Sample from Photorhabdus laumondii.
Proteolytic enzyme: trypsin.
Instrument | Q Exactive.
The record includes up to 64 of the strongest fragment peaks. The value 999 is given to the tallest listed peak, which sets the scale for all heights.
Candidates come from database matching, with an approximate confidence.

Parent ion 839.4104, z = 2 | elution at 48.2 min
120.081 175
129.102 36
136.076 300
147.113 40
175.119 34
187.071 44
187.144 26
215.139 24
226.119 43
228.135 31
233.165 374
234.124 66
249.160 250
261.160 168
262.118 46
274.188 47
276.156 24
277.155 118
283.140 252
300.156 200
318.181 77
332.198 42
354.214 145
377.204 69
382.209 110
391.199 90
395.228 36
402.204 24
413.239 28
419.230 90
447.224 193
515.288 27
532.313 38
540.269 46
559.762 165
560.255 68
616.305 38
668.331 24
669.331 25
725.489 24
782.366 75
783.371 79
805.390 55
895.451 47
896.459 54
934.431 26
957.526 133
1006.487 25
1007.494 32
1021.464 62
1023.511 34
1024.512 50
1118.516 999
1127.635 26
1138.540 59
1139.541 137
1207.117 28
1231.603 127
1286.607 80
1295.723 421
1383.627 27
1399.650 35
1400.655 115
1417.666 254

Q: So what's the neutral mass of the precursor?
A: The value is 1676.806 Da, the product of (m/z − 1.00728) and 2.

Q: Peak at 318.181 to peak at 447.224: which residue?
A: Gap: 129.043 | Match: glutamate (E) | Residue mass: 129.043

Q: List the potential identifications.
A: FIGELPSEC[+57.0215]IEEVR (99%)

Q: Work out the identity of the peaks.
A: Imm-F = 120.081; y1 = 175.119; int GE = 187.071; a2 = 233.165; b2 = 261.160; y2 = 274.188; int IGE = 300.156; b3 = 318.181; int IGEL = 413.239; a4 = 419.230; b4 = 447.224; y9++ = 559.762; y9++ M+1 = 560.255; y10++ = 616.305; y6 = 805.390; y7 = 934.431; y8 = 1021.464; y9 = 1118.516; y10 = 1231.603; y12-H2O = 1399.650; y12 = 1417.666
Likely interfering peptide: YLNFDQLNQYTEK (2+), giving y1 = 147.113; y2 = 276.156; b2 = 277.155; y3 = 377.204; b3 = 391.199; y4 = 540.269; y5 = 668.331; y6 = 782.366; y7 = 895.451; y8 = 1023.511; y9 = 1138.540; b11 = 1400.655